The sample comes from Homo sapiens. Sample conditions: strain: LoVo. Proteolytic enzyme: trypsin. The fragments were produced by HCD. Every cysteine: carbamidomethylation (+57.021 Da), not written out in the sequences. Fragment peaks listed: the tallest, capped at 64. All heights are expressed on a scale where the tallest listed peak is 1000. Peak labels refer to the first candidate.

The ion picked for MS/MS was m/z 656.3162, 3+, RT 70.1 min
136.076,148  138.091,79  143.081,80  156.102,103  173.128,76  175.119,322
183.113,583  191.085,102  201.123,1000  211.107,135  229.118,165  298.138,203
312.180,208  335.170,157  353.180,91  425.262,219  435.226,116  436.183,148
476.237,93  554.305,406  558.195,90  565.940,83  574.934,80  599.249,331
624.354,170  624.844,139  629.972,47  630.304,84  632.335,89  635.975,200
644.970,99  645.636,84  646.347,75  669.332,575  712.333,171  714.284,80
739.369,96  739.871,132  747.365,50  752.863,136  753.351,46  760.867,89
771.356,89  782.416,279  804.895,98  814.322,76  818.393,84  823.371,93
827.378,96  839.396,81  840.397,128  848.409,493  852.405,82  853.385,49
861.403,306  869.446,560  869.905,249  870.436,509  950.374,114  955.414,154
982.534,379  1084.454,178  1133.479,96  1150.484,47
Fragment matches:
175.119,y1
312.180,y2
425.262,y3
554.305,y4
669.332,y5
335.170,y5++
782.416,y6
869.446,y7
435.226,y7++
982.534,y8
624.354,y10++
739.369,y12++
804.895,y13++
848.409,y14++
565.940,y14+++
839.396,y14-H2O++
739.871,y12++ isotope
Peptide call: [Carbamyl]-EVSMDDHKLSLDELHR
Probability correct: 99%
Close rivals: n/a
Molecular formula: C81H131N25O30S
Calculated mass: 1965.9214 Da
Precursor error: +2.7 ppm
Protein: Sodium/potassium-transporting ATPase subunit alpha-1 (ATP1A1, P05023)
Location: 38-53
Species: Homo sapiens
Precursor neutral mass: 1965.927 Da